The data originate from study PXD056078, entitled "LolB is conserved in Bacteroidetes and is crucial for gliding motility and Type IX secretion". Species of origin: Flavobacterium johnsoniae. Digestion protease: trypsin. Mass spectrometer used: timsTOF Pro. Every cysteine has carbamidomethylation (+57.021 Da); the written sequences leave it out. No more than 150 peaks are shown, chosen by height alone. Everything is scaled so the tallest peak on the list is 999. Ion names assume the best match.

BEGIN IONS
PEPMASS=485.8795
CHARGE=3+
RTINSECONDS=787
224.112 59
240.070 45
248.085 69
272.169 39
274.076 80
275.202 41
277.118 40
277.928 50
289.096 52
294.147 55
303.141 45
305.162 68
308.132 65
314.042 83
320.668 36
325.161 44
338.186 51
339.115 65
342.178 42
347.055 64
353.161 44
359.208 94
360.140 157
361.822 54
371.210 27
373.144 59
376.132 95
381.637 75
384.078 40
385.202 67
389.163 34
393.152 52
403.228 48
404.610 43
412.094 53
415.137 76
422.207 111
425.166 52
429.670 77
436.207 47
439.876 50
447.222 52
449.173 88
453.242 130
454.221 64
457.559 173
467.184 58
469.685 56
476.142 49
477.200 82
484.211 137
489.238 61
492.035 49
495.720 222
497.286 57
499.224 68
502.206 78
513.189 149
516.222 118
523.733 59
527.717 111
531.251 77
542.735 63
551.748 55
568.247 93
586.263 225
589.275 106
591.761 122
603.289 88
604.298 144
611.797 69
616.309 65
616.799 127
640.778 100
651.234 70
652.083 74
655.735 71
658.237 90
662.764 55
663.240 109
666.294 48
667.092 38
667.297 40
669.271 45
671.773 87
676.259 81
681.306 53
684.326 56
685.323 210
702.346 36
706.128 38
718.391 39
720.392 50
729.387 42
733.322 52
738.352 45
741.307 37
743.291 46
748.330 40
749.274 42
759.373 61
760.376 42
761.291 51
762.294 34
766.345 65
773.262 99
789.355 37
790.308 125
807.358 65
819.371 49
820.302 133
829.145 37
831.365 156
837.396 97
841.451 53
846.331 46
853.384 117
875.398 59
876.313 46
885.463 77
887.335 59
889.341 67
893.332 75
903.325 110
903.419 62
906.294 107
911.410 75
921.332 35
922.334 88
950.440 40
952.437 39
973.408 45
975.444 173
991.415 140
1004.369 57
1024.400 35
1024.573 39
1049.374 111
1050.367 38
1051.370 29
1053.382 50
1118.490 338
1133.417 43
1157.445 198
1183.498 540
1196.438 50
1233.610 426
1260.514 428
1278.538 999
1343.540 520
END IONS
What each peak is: 294.15 -> y2 +M[+15.9949]K, 422.21 -> y3 +Q, 484.21 -> y7 2+, 527.72 -> y8 2+ +S, 591.76 -> y10 2+ +GA, 671.77 -> y11 2+ +C, 277.12 -> y2-NH3, 603.29 -> y5-CH4SO, 903.42 -> y7-CH4SO, 1278.54 -> y11-CH4SO, 662.76 -> y11-H2O 2+
Assignment: ICGASHYNMQM[+15.9949]K
Posterior probability: 0.90
PTMs: oxidation on M11
Theoretical neutral mass: 1454.6105 Da
Bond coverage: 6 of 11
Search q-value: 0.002
Precursor neutral mass: 1454.617 Da
Order taken from the database: G3-A4, H6-M9, M11-K12